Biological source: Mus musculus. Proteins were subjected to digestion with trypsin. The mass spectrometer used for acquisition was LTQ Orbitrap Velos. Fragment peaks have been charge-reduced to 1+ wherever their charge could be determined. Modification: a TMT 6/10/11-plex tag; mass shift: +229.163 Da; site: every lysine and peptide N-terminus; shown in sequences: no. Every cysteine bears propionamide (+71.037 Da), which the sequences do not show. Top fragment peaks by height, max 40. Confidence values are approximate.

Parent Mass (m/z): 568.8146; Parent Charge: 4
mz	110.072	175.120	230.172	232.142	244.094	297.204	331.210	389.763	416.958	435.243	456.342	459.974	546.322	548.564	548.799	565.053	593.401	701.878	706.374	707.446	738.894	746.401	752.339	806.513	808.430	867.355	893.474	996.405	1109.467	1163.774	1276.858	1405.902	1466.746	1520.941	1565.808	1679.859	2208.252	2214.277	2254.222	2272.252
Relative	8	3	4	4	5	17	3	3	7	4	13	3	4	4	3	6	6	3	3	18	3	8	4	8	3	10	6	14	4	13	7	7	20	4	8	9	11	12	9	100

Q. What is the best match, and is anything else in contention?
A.
  LIHNVKIEDDSDM[Oxidation]IR [99%]

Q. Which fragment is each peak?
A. imm. H 110.072 | y1 175.120 | tag ion 230.172 | b3++ 297.204 | y3 435.243 | b2 456.342 | b3 593.401 | b4 707.446 | y6 752.339 | b5 806.513 | y7 867.355 | y8 996.405 | b6 1163.774 | b7 1276.858 | b8 1405.902 | y10 1466.746 | b9 1520.941 | y11 1565.808 | y12 1679.859 | parent 2272.252

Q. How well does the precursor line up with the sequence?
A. From the calculated m/z, 568.8147, an error of -0.2 ppm follows.

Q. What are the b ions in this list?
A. b2, b3, b4, b5, b6, b7, b8 and b9.